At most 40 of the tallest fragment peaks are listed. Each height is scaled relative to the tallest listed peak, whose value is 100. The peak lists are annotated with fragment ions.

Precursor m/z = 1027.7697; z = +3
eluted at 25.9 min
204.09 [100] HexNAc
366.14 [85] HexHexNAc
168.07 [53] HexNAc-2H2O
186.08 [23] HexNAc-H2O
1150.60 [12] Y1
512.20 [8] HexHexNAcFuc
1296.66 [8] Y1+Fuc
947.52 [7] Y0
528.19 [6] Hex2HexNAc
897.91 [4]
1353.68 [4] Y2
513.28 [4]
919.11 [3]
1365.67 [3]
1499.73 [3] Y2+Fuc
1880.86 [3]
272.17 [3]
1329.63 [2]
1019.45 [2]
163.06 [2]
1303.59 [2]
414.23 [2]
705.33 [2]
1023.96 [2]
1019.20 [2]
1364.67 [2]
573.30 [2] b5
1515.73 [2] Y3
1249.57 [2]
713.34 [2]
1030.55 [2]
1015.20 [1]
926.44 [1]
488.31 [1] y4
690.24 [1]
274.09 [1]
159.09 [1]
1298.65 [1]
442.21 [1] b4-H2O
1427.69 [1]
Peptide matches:
1. N(HexNAc5Hex6Fuc1)MTLLVEK 90%
Molecular formula: C123H209N15O72S
Theoretical neutral mass: 3080.2875 Da
Precursor mass error: -0.1 ppm
Matched intensity: 86%
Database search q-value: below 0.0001

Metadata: The protease here was trypsin. Fragmentation = HCD.